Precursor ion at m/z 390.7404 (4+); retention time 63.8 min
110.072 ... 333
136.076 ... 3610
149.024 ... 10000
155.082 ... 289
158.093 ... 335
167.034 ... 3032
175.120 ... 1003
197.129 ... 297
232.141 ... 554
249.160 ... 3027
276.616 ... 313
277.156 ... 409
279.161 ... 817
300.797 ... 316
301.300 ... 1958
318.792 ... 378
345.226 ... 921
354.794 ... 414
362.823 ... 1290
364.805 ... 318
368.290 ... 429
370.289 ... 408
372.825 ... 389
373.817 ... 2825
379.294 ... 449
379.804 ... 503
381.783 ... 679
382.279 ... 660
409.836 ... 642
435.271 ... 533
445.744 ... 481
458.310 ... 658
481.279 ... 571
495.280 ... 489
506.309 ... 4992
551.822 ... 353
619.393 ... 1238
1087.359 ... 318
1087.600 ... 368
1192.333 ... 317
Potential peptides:
#1 IDHQ(+0.98)GKLPVLLLGR (80%)
#2 something unlisted (20%)
Observed mass: 1558.932 Da
Fragment annotation: 175.12: y1+ | 232.14: y2+ | 345.23: y3+ | 458.31: y4+ | 445.74: b8++ | 495.28: b9++ | 551.82: b10++ | 158.09: y1-NH3+ | 110.07: imm. H

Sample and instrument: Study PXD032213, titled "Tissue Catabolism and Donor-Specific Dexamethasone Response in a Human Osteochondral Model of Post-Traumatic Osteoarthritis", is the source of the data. Organism(s): Homo sapiens. The sample: material: articular cartilage; clinical group: normal (Collins grade 0-1); treatment: no treatment; time: 21 days culture; medium: low-glucose phenol red-free DMEM. The protein sample was treated with trypsin for digestion. The peptide ions were fragmented by HCD; the mass spectrometer was Q Exactive HF-X.